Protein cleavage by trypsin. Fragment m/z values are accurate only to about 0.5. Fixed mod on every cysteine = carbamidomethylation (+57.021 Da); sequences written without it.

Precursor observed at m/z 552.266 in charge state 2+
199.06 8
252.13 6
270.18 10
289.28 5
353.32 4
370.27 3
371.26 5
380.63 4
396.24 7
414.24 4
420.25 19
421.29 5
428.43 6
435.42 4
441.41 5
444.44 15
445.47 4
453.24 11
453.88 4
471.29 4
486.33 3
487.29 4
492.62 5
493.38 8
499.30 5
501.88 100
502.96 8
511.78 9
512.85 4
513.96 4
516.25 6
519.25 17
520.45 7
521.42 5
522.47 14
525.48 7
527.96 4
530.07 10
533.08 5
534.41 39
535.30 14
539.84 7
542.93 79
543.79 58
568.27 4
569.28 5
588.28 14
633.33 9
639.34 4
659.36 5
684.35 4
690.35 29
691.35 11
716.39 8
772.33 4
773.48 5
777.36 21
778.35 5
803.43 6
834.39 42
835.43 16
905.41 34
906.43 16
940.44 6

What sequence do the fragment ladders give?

The neutral mass is 1102.517 Da for the 2+ precursor at m/z 552.266.

y series from the C-terminal end, starting value H2O + H+ (19.018):
y2 289.28: +270.26 = a mass that would fit N + R
y3 420.25: +130.97 = M
y4 519.25: +99.00 = V
y5 633.33: +114.08 = N
y6 690.35: +57.02 = G
y7 777.36: +87.01 = S
y8 834.39: +57.03 = G
y9 905.41: +71.02 = A
End of the y ladder to MH+: 198.11 = a mass that would fit P + T, or V + V

From the N-terminus, the b series, with one proton (1.007) as its origin:
b2 199.06: +198.05 = a mass that would fit P + T, or V + V
b3 270.18: +71.12 = A
b5 414.24: +144.06 = a mass that would fit G + S
b6 471.29: +57.05 = G
b8 684.35: +213.06 = a mass that would fit G + R, or N + V
From: last b ion; to: whole peptide (MH+ - H2O); difference: 401.16 = an unassigned stretch

So far the sequence reads <198.05>AGSGNVM<270.26>, with masses in place of the unread parts.

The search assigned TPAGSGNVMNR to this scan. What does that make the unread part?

TP weighs 198.100, for the gap of 198.05.
NR weighs 270.144, for the gap of 270.26.
Its calculated mass is 1102.519 Da, and the precursor gives 1102.517.

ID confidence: secure, 99%
Peak identities: 289.28 (y2+), 420.25 (y3+), 519.25 (y4+), 633.33 (y5+), 690.35 (y6+), 777.36 (y7+), 834.39 (y8+), 905.41 (y9+), 501.88 (y10++), 199.06 (b2+), 270.18 (b3+), 414.24 (b5+), 471.29 (b6+), 684.35 (b8+), 444.44 (y9-H2O++), 252.13 (b3-H2O+), 396.24 (b5-H2O+), 568.27 (b7-NH3+), 453.24 (b6-H2O+ or y9++), 542.93 (parent-H2O++), 421.29 (y3+ 13C), 691.35 (y6+ 13C), 778.35 (y7+ 13C), 835.43 (y8+ 13C), 906.43 (y9+ 13C)